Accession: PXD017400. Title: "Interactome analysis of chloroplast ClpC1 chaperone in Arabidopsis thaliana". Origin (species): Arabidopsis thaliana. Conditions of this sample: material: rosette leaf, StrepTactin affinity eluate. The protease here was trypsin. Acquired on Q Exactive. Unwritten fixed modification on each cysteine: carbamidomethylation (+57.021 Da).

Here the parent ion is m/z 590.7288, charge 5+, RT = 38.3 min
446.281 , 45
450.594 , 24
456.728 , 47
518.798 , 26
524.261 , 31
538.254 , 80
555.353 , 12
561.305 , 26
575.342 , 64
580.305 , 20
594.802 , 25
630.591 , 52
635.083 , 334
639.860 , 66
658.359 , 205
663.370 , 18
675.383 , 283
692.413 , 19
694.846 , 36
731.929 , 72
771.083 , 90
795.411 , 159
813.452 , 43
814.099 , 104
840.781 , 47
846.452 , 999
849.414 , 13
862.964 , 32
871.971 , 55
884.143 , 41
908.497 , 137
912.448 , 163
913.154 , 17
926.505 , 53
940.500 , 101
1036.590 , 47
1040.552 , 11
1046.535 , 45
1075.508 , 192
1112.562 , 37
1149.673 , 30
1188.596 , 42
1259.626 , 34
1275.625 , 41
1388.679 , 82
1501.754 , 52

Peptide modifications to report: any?
No, there is none to report.

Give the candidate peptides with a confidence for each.
LVSLPEIRETGEYIAELKLHPDVTAR
Assignment confidence: high

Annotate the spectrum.
| m/z | ion |
|---|---|
| 561.305 | y5 |
| 658.359 | y6 |
| 795.411 | y7 |
| 908.497 | y8 |
| 1036.590 | y9 |
| 518.798 | y9^2 |
| 1149.673 | y10 |
| 575.342 | y10^2 |
| 639.860 | y11^2 |
| 675.383 | y12^2 |
| 450.594 | y12^3 |
| 731.929 | y13^2 |
| 813.452 | y14^2 |
| 771.083 | y20^3 |
| 814.099 | y21^3 |
| 846.452 | y22^3 |
| 884.143 | y23^3 |
| 913.154 | y24^3 |